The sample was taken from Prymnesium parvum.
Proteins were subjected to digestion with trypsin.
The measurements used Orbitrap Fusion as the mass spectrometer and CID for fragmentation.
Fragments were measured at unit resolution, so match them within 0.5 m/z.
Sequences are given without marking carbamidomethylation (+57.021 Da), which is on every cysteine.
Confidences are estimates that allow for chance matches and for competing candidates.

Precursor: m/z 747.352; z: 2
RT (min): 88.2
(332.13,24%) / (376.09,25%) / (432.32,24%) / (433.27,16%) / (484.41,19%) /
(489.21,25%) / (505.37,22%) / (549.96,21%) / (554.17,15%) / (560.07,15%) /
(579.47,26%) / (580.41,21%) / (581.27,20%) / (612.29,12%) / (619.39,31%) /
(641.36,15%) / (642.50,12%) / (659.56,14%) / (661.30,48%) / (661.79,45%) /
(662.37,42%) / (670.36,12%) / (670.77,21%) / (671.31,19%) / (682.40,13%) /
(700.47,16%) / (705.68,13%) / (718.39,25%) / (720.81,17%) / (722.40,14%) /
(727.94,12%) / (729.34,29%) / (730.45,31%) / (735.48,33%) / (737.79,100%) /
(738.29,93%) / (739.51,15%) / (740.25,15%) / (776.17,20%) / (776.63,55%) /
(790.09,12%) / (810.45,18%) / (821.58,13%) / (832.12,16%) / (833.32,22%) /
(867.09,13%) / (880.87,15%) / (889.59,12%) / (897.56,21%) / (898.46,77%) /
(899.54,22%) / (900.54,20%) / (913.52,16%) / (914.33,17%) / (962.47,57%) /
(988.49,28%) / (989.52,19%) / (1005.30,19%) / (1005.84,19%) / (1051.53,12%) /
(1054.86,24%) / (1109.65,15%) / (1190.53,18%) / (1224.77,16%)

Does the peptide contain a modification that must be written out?
None to report.

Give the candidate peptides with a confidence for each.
{"VAVDFWDTAGQER": 0.99}

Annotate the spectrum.
- 432.32: y3
- 489.21: y4
- 661.30: y6
- 700.47: b6-H2O
- 718.39: b6
- 738.29: p-H2O²⁺
- 776.63: y7
- 833.32: b7
- 962.47: y8
- 1005.30: b9
- 1109.65: y9
- 1190.53: b11

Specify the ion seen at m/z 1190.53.
Ion: b11. m/z: 1190.53. Corresponds to the first 11 residues (VAVDFWDTAGQ), charge 1+.

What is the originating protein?
Uncharacterized protein (AB1Y20_000543, A0AB34KAD5), residues 73 to 85.